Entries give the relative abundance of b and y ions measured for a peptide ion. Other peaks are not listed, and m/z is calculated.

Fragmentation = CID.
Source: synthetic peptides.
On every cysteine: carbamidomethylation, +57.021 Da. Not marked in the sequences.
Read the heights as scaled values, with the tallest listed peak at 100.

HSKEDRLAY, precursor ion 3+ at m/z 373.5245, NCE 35
177.100 1 b3++
182.081 31 y1
225.098 5 b2
241.622 3 b4++
253.118 4 y2
299.135 5 b5++
319.169 12 y5++
353.193 3 b3
366.202 1 y3
377.186 1 b6++
383.690 1 y6++
433.728 8 b7++
447.738 1 y7++
469.246 100 b8++
482.236 1 b4
491.254 16 y8++
522.303 5 y4
597.263 1 b5
637.330 4 y5
753.364 1 b6
766.373 1 y6

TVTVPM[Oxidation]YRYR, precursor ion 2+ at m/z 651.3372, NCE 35
201.123 18 b2
302.171 28 b3
338.182 36 y2
401.239 15 b4
451.221 59 y6++
494.283 28 y3
498.292 15 b5
500.755 45 y7++
551.279 77 y8++
564.281 14 b9++
600.813 32 y9++
657.347 5 y4
804.382 7 y5
808.391 26 b7
901.435 100 y6
964.492 22 b8
1000.503 4 y7
1101.551 9 y8
1127.555 39 b9

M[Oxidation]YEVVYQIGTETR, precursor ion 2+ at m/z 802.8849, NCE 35
276.167 9 y2
311.106 12 b2
405.209 6 y3
440.149 27 b3
484.246 1 y8++
506.257 22 y4
533.780 1 y9++
539.217 35 b4
563.278 76 y5
583.314 1 y10++
638.285 40 b5
647.836 1 y11++
676.362 36 y6
729.367 1 y12++
801.349 1 b6
929.407 22 b7
967.484 100 y8
1042.491 56 b8
1066.553 63 y9
1099.513 20 b9
1165.621 27 y10
1200.561 6 b10
1294.664 14 y11
1329.603 6 b11
1430.651 4 b12
1457.727 1 y12

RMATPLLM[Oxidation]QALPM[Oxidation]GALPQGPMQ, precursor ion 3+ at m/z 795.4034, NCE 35
278.117 1 y2
279.147 1 b5++
288.149 1 b2
359.186 2 b3
375.170 6 y3
392.231 2 b7++
432.191 7 y4
460.234 3 b4
465.749 10 b8++
529.778 6 b9++
557.286 11 b5
560.250 5 y5
565.296 40 b10++
621.839 41 b11++
657.302 60 y6
670.365 8 b12++
670.370 8 b6
743.883 17 b13++
770.387 42 y7
772.393 32 b14++
783.455 41 b7
807.912 7 b15++
841.424 7 y8
864.454 100 b16++
898.445 8 y9
912.980 12 b17++
930.490 17 b8
977.010 18 b18++
1005.520 35 b19++
1045.480 14 y10
1054.047 13 b20++
1058.549 16 b9
1119.567 72 b21++
1129.586 5 b10
1142.533 41 y11
1242.670 6 b11
1255.617 7 y12
1326.654 6 y13
1339.723 1 b12
1454.713 3 y14
1486.758 1 b13
1714.833 1 y16

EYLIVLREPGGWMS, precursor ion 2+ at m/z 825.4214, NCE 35
237.090 1 y2
293.113 4 b2
406.197 11 b3
423.170 2 y3
444.271 1 b7++
460.208 1 y8++
480.191 1 y4
516.750 1 y9++
519.281 10 b4
537.213 1 y5
557.319 1 b9++
566.284 1 y10++
614.340 1 b11++
618.350 17 b5
622.826 1 y11++
634.265 87 y6
679.368 6 y12++
707.380 71 b12++
731.434 18 b6
760.900 2 y13++
763.308 28 y7
772.900 86 b13++
887.535 39 b7
919.409 51 y8
1016.578 100 b8
1032.493 50 y9
1113.630 5 b9
1131.562 42 y10
1170.652 7 b10
1227.673 9 b11
1244.646 11 y11
1357.730 2 y12
1413.753 13 b12
1520.793 1 y13
1544.793 1 b13

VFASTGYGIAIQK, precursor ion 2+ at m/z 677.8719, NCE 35
247.144 30 b2
275.171 23 y2
315.203 3 y6++
318.181 25 b3
388.255 38 y3
405.213 14 b4
425.245 3 y8++
459.293 100 y4
506.261 14 b5
519.285 18 y10++
554.803 35 y11++
563.282 18 b6
572.377 25 y5
628.338 20 y12++
629.398 70 y6
726.346 18 b7
783.367 6 b8
792.461 43 y7
849.483 85 y8
896.451 44 b9
950.531 47 y9
967.488 29 b10
1037.563 49 y10
1080.572 43 b11
1108.600 80 y11
1208.631 36 b12
1255.668 1 y12

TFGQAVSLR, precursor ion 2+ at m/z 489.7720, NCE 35
175.119 2 y1
249.123 26 b2
288.203 4 y2
306.145 4 b3
337.203 1 y6++
365.714 2 y7++
375.235 26 y3
434.203 10 b4
439.248 6 y8++
474.303 18 y4
505.241 5 b5
545.341 24 y5
604.309 12 b6
673.399 8 y6
691.341 1 b7
730.421 100 y7
804.425 1 b8
877.489 1 y8

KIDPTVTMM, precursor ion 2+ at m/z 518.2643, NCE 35
150.058 7 y1
242.186 2 b2
278.160 1 b5++
281.099 22 y2
357.213 27 b3
378.219 4 b7++
382.146 61 y3
443.739 19 b8++
454.266 2 b4
481.215 4 y4
555.314 4 b5
582.263 1 y5
654.382 100 b6
679.315 27 y6
755.430 45 b7
794.342 6 y7
886.470 68 b8
907.426 1 y8

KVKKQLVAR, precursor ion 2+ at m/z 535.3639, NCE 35
175.119 39 y1
228.171 14 b2
246.156 14 y2
345.224 21 y3
356.266 20 b3
357.735 21 y6++
363.255 3 b6++
421.782 100 y7++
448.308 9 b8++
458.309 26 y4
471.316 81 y8++
484.361 37 b4
586.367 69 y5
612.419 8 b5
714.462 85 y6
725.503 10 b6
824.572 28 b7
842.557 48 y7
895.609 24 b8
941.625 18 y8

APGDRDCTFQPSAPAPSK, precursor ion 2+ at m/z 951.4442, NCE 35
331.198 27 y3
341.146 1 b4
402.235 2 y4
497.247 2 b5
499.287 41 y5
515.272 3 y10++
570.325 9 y6
574.743 1 b10++
612.274 14 b6
623.269 1 b11++
645.811 1 y12++
657.357 5 y7
666.786 1 b12++
702.304 1 b13++
703.324 1 y13++
750.830 2 b14++
754.409 92 y8
772.304 5 b7
781.375 38 y14++
786.349 5 b15++
834.875 1 b16++
838.888 5 y15++
867.399 50 y16++
873.352 4 b8
878.391 4 b17++
882.468 5 y9
915.926 10 y17++
1020.420 14 b9
1029.536 5 y10
1130.584 11 y11
1148.479 100 b10
1245.532 3 b11
1290.615 15 y12
1332.564 10 b12
1403.601 71 b13
1405.642 11 y13
1500.654 2 b14
1561.743 1 y14
1571.691 35 b15
1668.744 1 b16
1676.770 1 y15
1733.791 1 y16
1755.776 1 b17